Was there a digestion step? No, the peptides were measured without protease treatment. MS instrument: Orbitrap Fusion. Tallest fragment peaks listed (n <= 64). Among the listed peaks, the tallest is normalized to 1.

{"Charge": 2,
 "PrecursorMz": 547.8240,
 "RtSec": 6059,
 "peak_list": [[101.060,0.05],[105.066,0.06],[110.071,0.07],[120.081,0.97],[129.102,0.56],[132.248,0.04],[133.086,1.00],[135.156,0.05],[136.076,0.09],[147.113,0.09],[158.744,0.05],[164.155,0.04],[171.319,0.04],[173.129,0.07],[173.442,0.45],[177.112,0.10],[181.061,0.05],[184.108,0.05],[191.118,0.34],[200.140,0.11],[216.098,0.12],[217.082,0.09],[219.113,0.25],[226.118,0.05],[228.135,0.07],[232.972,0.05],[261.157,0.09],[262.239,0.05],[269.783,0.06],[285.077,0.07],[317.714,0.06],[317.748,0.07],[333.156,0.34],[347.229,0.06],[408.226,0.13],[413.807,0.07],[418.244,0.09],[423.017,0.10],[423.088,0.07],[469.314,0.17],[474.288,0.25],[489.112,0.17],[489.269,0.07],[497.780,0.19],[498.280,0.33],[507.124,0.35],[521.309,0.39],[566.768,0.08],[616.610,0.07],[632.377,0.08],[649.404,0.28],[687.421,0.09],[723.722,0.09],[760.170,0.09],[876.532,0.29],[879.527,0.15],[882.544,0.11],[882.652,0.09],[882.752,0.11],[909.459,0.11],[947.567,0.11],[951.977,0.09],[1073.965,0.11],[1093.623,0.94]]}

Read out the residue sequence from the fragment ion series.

With m/z 547.8240 and charge 2+, the precursor has a neutral mass of 1093.633 Da.

y series, reading in from the C-terminus, initial value water plus a proton (19.018):
y1 147.113: +128.095 = K
y2 261.157: +114.044 = N
y3 408.226: +147.069 = F
y4 521.309: +113.083 = L/I
y5 649.404: +128.095 = K
y7 876.532: +227.128 = a gap that fits A + R, or L/I + N, or Q + V (order open)
y8 947.567: +71.035 = A
Interval from the last y ion to the full peptide (MH+): 147.07 = F

For the b series, read from the N-terminus and start from a proton (1.007):
b2 219.113: +218.106 = a gap that fits A + F (order open)
b3 333.156: +114.043 = N
b ion 687.421: +354.265 = a gap of unknown composition
MH+ - H2O - last b ion: 389.21 = a gap of unknown composition

From b 333.156, y 649.404 and the neutral mass: 113.09 = L/I

The peptide assignment is FANIKLFNK, for which the calculated mass is 1093.628 Da. Caveat: nothing in these steps tells L from I.

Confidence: very strong, 99%
Peaks accounted for: 120.081 -> imm(F), 129.102 -> y1-H2O, 147.113 -> y1, 191.118 -> a2, 219.113 -> b2, 261.157 -> y2, 333.156 -> b3, 408.226 -> y3, 469.314 -> int. NIKL, 474.288 -> y8++, 521.309 -> y4, 632.377 -> y5-NH3, 649.404 -> y5, 687.421 -> b6, 876.532 -> y7, 947.567 -> y8